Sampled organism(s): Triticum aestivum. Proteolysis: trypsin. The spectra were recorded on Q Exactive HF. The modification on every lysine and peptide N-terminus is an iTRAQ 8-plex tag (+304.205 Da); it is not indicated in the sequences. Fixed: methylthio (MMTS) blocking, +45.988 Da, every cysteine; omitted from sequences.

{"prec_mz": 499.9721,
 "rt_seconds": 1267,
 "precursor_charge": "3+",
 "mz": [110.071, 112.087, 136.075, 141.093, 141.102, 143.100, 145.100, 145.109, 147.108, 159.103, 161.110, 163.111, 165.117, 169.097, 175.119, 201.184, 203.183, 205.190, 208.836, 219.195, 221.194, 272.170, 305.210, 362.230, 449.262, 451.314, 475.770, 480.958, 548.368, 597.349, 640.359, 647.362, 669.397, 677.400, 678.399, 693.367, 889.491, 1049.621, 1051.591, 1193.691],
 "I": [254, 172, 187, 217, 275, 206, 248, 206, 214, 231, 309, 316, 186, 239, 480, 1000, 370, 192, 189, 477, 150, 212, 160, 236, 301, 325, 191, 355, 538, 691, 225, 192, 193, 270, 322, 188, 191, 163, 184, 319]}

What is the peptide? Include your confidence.
GSPTFRPK
Match probability: 99%
Competing matches: -

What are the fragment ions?
548.37 y2
451.31 y1
449.26 b2
362.23 b1
647.36 b4
475.77 b6^2
112.09 imm. R-NH3
1049.62 y6
305.21 cleaved tag

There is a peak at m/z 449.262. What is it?
The signal at m/z 449.262 is annotated b2: the first 2 residues (GS), charge 1+.